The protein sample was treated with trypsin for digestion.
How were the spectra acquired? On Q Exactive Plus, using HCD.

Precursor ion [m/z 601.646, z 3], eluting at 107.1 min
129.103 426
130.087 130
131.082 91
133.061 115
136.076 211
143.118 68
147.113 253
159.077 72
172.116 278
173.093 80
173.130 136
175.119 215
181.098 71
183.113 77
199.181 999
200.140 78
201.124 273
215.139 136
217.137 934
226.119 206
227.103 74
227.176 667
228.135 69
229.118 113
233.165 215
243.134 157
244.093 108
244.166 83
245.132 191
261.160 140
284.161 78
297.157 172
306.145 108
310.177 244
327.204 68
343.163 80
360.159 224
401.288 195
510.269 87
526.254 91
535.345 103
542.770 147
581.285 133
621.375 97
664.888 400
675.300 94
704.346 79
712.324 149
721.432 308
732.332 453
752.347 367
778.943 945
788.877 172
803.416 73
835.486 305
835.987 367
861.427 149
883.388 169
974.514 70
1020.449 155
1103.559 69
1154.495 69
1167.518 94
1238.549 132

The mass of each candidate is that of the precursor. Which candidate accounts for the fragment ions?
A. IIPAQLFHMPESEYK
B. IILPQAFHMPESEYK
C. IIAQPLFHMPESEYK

IILPQAFHMPESEYK, labeled B. b and y ions with a match: 9 for A, 11 for B and 9 for C.

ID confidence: 99%
Peak identities: y1+ 147.113, y2+ 310.177, y4+ 526.254, y6+ 752.347, y7+ 883.388, y8+ 1020.449, y9+ 1167.518, y10+ 1238.549, y12++ 732.332, y13++ 788.877, b2+ 227.176, y1-H2O+ 129.103, y1-NH3+ 130.087, y11-NH3++ 675.300, a2+ 199.181, PQA internal 297.157, PQAFH internal 581.285, PQAFHM internal 712.324, Imm-Y 136.076